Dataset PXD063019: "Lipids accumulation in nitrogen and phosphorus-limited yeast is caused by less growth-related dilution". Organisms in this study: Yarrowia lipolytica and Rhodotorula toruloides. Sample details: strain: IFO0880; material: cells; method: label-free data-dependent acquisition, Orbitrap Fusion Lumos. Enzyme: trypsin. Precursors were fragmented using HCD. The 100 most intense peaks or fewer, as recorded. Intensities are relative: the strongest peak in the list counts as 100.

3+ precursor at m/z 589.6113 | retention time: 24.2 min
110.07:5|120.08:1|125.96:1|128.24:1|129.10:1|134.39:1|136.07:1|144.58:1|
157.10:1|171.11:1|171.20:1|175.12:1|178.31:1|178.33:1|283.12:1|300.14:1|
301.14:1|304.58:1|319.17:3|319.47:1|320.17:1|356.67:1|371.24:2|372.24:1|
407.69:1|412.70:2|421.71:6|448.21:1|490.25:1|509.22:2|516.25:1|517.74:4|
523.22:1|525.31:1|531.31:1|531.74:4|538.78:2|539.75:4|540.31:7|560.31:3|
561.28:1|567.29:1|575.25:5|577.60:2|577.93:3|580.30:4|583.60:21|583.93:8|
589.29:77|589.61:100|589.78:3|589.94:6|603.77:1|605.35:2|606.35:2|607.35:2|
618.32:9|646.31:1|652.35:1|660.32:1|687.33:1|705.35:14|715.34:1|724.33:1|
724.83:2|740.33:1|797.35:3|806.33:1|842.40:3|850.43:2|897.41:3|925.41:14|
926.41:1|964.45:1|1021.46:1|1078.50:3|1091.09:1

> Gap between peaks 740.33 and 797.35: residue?
The observed gap, 57.02, agrees with the residue mass of glycine (G), 57.02.

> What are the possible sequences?
YREGSFGQHSGLESGR
Chance of being right: 99%

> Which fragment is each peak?
175.12,y1
319.17,y3
448.21,y4
618.32,y6
705.35,y7
842.40,y8
421.71,y8(2+)
724.33,y14(2+)
320.17,b2
740.33,b6
797.35,b7
925.41,b8
531.74,b9(2+)
575.25,b10(2+)
603.77,b11(2+)
724.83,b13(2+)
687.33,y7-H2O
412.70,y8-H2O(2+)
523.22,b9-NH3(2+)
897.41,a8
583.60,prec-H2O(3+)
589.61,prec(3+)
171.11,internal-GL
110.07,H immonium
120.08,F immonium
136.07,Y immonium
583.93,prec-H2O(3+) 13C
589.94,prec(3+) 13C
926.41,b8 13C